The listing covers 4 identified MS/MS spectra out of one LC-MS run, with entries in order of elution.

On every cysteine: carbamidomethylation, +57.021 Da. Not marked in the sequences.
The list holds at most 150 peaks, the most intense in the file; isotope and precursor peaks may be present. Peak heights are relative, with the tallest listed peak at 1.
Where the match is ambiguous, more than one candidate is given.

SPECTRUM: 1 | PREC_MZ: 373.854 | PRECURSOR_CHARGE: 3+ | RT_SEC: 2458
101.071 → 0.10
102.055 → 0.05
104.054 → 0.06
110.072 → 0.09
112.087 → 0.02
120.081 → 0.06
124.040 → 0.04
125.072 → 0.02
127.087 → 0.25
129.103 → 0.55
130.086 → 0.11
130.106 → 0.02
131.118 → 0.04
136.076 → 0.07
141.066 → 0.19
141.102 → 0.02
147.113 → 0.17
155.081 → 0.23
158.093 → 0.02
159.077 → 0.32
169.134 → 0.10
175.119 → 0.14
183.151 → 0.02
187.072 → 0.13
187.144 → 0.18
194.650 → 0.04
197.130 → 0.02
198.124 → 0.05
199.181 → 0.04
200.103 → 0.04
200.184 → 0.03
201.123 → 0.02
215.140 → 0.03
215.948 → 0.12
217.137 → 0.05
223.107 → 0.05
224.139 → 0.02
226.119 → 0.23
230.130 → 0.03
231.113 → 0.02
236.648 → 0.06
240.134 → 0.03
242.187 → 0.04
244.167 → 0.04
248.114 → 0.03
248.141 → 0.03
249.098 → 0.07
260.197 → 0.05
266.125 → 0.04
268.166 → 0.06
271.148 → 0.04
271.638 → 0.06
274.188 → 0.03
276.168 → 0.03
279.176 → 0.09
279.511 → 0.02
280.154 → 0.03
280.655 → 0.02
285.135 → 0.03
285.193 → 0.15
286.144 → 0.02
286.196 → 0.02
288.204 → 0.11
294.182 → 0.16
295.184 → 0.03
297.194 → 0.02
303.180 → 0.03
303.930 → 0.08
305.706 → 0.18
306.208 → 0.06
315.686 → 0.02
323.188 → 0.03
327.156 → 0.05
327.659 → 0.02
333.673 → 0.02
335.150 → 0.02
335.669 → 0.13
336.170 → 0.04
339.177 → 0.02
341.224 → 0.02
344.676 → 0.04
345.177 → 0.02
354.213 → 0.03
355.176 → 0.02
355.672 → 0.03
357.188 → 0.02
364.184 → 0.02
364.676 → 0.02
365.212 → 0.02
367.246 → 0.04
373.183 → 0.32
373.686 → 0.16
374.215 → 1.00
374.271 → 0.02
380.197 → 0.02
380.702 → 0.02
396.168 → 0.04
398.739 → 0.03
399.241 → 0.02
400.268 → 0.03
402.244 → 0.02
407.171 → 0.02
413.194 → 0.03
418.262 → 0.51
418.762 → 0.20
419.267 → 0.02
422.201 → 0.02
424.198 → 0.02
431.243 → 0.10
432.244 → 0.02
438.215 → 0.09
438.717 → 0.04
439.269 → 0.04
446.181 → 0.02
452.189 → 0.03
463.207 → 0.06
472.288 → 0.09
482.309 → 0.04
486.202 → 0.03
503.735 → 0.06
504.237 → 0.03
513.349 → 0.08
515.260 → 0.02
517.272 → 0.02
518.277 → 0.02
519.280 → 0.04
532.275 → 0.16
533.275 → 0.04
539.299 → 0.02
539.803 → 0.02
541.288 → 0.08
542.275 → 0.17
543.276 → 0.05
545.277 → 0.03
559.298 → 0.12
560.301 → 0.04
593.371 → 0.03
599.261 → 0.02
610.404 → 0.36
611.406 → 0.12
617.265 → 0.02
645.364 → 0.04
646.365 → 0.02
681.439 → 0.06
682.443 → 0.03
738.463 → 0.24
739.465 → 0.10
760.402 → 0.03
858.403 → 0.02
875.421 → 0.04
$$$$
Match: LMDDLDRNK
Confidence: fairly confident, 90%
Runners-up: nothing close
Cleavages seen: 5 of 8
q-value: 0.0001
Species: Mus musculus
Peak labels:
147.113  y1
645.364  y5
323.188  y5 2+
760.402  y6
380.702  y6 2+
875.421  y7
438.215  y7 2+
503.735  y8 2+
129.103  y1-H2O
130.086  y1-NH3
515.260  y4-NH3
858.403  y7-NH3
217.137  a2
104.054  imm. M
112.087  imm. R-NH3
130.106  y1-H2O M+1
438.717  y7 2+ M+1
504.237  y8 2+ M+1
646.365  y5 M+1

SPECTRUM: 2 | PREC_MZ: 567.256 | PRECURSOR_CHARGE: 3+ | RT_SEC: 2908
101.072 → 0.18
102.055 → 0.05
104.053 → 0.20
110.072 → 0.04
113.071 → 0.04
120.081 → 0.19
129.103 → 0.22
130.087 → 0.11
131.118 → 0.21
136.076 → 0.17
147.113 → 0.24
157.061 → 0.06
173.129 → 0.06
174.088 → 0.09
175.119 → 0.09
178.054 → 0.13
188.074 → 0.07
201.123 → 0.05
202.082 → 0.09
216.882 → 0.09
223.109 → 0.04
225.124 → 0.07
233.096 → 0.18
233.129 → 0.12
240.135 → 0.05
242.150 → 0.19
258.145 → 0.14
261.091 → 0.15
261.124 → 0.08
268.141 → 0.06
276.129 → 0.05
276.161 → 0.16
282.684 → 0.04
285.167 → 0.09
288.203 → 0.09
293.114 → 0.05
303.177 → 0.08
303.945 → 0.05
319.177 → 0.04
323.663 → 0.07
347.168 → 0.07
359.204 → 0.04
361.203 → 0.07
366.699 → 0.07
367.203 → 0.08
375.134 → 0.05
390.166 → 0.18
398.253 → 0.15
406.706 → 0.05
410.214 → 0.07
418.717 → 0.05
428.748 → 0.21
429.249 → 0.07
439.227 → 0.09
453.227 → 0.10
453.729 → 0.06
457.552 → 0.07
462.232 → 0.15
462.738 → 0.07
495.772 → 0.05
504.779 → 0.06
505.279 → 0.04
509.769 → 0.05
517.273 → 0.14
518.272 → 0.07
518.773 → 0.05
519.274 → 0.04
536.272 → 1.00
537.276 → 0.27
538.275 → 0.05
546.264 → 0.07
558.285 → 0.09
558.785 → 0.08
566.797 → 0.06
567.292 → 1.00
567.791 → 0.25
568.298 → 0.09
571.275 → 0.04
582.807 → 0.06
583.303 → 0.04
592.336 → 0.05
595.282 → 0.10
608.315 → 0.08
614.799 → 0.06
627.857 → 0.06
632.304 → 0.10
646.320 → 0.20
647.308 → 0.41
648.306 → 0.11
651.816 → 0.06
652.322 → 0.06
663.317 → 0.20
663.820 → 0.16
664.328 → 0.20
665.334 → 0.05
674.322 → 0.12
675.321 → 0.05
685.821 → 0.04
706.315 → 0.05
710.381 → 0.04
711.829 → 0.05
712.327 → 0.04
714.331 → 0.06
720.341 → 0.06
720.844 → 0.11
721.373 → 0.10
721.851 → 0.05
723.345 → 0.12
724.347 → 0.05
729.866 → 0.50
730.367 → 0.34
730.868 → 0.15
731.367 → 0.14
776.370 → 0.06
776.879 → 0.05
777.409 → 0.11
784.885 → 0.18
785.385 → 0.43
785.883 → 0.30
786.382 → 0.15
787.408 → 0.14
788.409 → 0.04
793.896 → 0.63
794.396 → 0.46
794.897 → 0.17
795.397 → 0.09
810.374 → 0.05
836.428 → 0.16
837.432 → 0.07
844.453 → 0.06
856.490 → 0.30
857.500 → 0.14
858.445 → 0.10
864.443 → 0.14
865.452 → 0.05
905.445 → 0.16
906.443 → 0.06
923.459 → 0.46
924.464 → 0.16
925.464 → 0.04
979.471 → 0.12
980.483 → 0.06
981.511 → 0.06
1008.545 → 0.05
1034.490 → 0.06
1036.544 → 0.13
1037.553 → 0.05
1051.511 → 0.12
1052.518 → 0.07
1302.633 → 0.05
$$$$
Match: MENPSCHLVDASPSR
Confidence: fairly confident, 90%
Runners-up: nothing close
Cleavages seen: 10 of 14
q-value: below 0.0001
Species: Mus musculus
Peak labels:
175.119  y1
359.204  y3
517.273  y5
632.304  y6
844.453  y8
981.511  y9
571.275  y10 2+
614.799  y11 2+
663.317  y12 2+
720.341  y13 2+
261.091  b2
375.134  b3
711.829  y13-NH3 2+
233.096  a2
102.055  imm. E
104.053  imm. M
110.072  imm. H
518.272  y5 M+1
519.274  y5 M+2
663.820  y12 2+ M+1
664.328  y12 2+ M+2
712.327  y13-NH3 2+ M+1
720.844  y13 2+ M+1

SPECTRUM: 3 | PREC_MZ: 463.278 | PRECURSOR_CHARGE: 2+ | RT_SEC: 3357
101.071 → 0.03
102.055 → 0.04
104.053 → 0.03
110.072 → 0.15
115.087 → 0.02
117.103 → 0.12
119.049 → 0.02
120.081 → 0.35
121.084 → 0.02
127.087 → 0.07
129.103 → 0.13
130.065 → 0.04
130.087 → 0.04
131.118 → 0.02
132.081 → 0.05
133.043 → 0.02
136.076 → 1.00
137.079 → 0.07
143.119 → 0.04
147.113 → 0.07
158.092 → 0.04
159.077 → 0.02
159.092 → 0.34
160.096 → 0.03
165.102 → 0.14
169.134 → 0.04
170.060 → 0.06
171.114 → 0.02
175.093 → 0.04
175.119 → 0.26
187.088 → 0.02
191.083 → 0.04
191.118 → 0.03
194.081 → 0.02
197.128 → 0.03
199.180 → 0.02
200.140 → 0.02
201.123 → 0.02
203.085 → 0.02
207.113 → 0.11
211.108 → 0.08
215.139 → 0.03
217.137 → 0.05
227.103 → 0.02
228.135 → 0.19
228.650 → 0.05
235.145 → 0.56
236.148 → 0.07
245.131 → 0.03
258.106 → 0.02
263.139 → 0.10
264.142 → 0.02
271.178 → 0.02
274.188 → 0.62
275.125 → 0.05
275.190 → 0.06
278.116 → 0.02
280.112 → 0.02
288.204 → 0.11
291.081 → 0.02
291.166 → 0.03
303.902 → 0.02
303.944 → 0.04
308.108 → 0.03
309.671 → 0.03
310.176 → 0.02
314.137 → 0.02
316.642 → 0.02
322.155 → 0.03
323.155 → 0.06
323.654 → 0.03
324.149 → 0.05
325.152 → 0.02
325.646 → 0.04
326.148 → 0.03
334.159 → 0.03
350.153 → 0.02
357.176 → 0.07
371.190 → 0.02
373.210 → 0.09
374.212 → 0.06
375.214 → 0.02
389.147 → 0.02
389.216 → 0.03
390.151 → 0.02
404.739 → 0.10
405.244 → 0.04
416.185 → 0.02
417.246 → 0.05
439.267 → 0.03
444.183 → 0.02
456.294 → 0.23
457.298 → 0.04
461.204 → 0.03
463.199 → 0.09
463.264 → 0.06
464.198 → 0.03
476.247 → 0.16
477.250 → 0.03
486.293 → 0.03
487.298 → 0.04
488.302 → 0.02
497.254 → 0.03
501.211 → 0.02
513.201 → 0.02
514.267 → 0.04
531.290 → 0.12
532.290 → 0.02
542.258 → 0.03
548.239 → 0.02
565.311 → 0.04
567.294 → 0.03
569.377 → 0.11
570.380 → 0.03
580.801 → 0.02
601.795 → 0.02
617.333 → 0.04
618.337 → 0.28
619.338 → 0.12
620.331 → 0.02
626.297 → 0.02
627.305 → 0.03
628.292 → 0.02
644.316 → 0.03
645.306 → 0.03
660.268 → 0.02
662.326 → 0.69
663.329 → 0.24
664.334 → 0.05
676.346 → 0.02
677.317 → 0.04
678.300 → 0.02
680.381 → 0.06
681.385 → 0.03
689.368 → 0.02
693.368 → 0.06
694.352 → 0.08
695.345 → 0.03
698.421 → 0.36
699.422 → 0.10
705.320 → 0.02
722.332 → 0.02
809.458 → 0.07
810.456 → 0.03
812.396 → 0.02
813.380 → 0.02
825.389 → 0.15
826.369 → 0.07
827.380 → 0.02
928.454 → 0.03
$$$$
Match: VQELPLAR
Confidence: fairly confident, 95%
Runners-up: nothing close
Cleavages seen: 4 of 7
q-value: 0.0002
Species: Mus musculus
Peak labels:
175.119  y1
456.294  y4
228.650  y4 2+
569.377  y5
698.421  y6
228.135  b2
357.176  b3
158.092  y1-NH3
439.267  y4-NH3
809.458  y7-NH3
404.739  y7-H2O 2+
211.108  b2-NH3
200.140  a2
101.071  imm. Q
102.055  imm. E
405.244  y7-H2O 2+ M+1
457.298  y4 M+1
570.380  y5 M+1
699.422  y6 M+1
810.456  y7-NH3 M+1

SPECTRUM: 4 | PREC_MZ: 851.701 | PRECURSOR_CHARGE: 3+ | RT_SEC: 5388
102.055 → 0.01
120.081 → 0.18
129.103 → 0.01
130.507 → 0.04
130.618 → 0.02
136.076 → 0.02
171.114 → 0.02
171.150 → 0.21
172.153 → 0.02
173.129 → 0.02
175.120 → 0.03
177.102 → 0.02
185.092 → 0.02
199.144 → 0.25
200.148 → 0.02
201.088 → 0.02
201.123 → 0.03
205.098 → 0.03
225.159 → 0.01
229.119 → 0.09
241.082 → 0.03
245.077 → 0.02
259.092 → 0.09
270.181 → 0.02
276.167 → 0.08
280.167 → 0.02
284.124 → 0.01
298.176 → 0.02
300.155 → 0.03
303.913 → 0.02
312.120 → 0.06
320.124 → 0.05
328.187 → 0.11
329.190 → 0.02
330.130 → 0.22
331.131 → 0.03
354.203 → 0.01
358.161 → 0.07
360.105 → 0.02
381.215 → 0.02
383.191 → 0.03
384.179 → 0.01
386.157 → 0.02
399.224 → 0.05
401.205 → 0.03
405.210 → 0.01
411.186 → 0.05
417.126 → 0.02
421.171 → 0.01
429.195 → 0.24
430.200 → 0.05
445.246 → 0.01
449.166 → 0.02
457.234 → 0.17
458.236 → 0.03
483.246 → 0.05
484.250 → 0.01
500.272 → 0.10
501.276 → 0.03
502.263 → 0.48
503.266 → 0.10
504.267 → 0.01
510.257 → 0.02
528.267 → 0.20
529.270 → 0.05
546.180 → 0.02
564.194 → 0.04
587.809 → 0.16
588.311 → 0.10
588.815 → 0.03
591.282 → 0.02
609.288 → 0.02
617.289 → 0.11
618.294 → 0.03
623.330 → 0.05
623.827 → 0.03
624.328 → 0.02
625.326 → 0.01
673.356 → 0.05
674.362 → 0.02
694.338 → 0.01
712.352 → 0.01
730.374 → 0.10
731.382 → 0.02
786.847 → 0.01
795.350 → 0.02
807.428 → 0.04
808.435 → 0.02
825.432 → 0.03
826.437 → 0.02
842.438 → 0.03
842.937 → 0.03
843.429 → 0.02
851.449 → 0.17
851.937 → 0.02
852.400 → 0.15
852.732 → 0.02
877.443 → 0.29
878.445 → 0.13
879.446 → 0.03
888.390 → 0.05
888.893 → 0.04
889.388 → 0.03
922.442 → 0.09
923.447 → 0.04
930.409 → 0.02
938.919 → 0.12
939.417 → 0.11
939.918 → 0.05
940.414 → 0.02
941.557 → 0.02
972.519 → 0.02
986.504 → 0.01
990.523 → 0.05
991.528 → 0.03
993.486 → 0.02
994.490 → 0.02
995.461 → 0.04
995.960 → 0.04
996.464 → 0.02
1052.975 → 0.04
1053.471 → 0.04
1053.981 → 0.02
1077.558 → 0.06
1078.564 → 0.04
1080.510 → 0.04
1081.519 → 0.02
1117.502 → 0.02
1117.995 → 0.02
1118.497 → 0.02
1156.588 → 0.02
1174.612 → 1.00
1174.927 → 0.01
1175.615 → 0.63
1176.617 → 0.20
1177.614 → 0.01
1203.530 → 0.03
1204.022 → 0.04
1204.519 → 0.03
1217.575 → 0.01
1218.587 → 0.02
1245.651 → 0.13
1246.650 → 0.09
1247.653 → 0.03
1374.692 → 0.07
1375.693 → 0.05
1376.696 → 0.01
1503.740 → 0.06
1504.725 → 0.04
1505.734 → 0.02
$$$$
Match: FGDEDITWQDEHSAPFSWETR
Confidence: confident, 99%
Runners-up: nothing close
Cleavages seen: 16 of 20
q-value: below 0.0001
Species: Mus musculus
Peak labels:
175.120  y1
276.167  y2
405.210  y3
591.282  y4
922.442  y7
993.486  y8
1080.510  y9
1217.575  y10
609.288  y10 2+
795.350  y13 2+
888.390  y14 2+
938.919  y15 2+
995.461  y16 2+
1052.975  y17 2+
1117.502  y18 2+
1203.530  y20 2+
205.098  b2
320.124  b3
449.166  b4
564.194  b5
786.847  y13-NH3 2+
930.409  y15-NH3 2+
546.180  b5-H2O
177.102  a2
421.171  a4
102.055  imm. E
120.081  imm. F
888.893  y14 2+ M+1
889.388  y14 2+ M+2
923.447  y7 M+1
939.417  y15 2+ M+1
939.918  y15 2+ M+2
940.414  y15 2+ M+3
994.490  y8 M+1
995.960  y16 2+ M+1
996.464  y16 2+ M+2
1053.471  y17 2+ M+1
1053.981  y17 2+ M+2
1081.519  y9 M+1
1117.995  y18 2+ M+1
1118.497  y18 2+ M+2
1204.022  y20 2+ M+1
1204.519  y20 2+ M+2
1218.587  y10 M+1
Likely also present: VVEEAPSIFLDPETR (2+), giving b2 199.144, b3 328.187, y4 502.263, b5 528.267, y5 617.289, b7 712.352, y6 730.374, b8 825.432, y7 877.443, y8 990.523, y9 1077.558, y10 1174.612, y11 1245.651, y12 1374.692, y13 1503.740

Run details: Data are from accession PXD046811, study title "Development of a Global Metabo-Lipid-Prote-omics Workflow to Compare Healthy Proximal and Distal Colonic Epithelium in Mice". Species of origin: Mus musculus. Sample conditions: genotype: wild type; health: healthy. Protease used: trypsin. The instrument in this experiment was Q Exactive HF-X; ions were fragmented by HCD.